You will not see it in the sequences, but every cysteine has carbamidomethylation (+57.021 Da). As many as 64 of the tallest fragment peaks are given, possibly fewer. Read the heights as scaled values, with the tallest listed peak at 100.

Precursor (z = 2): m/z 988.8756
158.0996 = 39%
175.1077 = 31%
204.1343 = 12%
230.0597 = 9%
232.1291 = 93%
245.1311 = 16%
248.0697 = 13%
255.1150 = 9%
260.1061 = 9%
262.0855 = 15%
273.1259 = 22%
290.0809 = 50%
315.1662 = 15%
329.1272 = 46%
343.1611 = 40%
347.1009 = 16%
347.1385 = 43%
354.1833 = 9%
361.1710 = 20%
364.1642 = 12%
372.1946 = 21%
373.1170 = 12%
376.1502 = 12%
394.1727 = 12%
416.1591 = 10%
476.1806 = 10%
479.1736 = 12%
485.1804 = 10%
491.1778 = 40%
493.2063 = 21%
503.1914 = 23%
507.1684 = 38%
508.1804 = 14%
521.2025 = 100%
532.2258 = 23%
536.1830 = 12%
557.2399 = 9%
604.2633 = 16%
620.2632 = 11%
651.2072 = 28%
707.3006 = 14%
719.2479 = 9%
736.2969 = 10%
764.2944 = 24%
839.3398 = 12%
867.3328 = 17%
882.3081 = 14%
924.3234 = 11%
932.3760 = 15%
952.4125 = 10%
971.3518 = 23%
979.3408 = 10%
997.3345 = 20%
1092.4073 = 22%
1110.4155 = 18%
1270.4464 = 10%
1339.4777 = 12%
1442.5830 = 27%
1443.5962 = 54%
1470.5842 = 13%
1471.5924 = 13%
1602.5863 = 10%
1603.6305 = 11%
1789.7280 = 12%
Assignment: not identified

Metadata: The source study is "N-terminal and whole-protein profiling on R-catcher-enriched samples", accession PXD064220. Sample from Homo sapiens. Conditions of this sample: material: cell line lysate, R-catcher-enriched proteins; treatment: R-catcher pull-down (N-terminal arginylation binder); extract: whole-protein tryptic digest, high-pH RPLC fractionated; fraction: high-pH fraction 06. Digestion protease: trypsin. The fragmentation method was HCD, and the measurements were made on Q Exactive.